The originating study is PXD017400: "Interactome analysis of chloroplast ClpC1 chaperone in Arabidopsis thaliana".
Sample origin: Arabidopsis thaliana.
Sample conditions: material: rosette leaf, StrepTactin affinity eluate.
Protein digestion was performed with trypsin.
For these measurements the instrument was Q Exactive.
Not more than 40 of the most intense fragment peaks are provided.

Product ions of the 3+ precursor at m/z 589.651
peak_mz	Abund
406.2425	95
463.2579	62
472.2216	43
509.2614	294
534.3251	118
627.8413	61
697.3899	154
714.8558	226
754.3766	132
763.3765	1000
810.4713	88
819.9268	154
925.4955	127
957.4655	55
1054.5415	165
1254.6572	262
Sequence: KLPC[Propionamide]SLEDLYKGTTK (confidence 90%)
Bonds covered: 9 of 14 | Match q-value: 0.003 | Neutral mass: 1765.931 Da
Interpreted peaks:
534.3251 y5
697.3899 y6
810.4713 y7
925.4955 y8
463.2579 y8++
1054.5415 y9
1254.6572 y11
627.8413 y11++
714.8558 y12++
763.3765 y13++
819.9268 y14++
957.4655 b8
754.3766 y13-H2O++
472.2216 internal-LPC[Propionamide]S